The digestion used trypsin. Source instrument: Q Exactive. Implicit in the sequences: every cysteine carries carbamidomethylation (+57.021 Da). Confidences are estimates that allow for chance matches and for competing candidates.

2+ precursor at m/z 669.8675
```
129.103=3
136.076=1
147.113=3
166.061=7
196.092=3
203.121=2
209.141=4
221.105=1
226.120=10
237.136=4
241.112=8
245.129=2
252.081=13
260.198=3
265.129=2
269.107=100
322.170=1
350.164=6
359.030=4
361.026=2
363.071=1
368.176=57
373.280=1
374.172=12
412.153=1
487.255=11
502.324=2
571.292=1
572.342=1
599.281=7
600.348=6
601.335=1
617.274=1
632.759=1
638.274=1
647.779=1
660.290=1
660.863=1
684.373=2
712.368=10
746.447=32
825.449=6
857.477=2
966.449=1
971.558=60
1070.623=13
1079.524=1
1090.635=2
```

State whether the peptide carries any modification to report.
No modifications to list.

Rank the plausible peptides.
MHVPQPFEILK
Estimated confidence: 99%

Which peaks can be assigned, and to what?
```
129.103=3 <y1-H2O>
136.076=1 <?>
147.113=3 <y1>
166.061=7 <?>
196.092=3 <?>
203.121=2 <?>
209.141=4 <int HV-CO>
221.105=1 <?>
226.120=10 <int PQ>
237.136=4 <int HV>
241.112=8 <a2>
245.129=2 <int PF>
252.081=13 <?>
260.198=3 <y2>
265.129=2 <?>
269.107=100 <b2>
322.170=1 <?>
350.164=6 <b3-H2O>
359.030=4 <?>
361.026=2 <?>
363.071=1 <?>
368.176=57 <b3>
373.280=1 <y3>
374.172=12 <int PFE>
412.153=1 <?>
487.255=11 <int PFEI>
502.324=2 <y4>
571.292=1 <?>
572.342=1 <?>
599.281=7 <int PQPFE>
600.348=6 <?>
601.335=1 <?>
617.274=1 <?>
632.759=1 <?>
638.274=1 <?>
647.779=1 <?>
660.290=1 <?>
660.863=1 <parent-H2O²⁺>
684.373=2 <?>
712.368=10 <int PQPFEI>
746.447=32 <y6>
825.449=6 <?>
857.477=2 <y7-NH3>
966.449=1 <b8>
971.558=60 <y8>
1070.623=13 <y9>
1079.524=1 <b9>
1090.635=2 <?>
```

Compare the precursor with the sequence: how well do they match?
Compared with the calculated m/z (669.8656), the error amounts to +2.9 ppm.

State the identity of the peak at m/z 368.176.
The ion b3 gives the peak at m/z 368.176; it corresponds to the first 3 residues (MHV), charge 1+.

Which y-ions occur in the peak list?
y1, y2, y3, y4, y6, y8 and y9.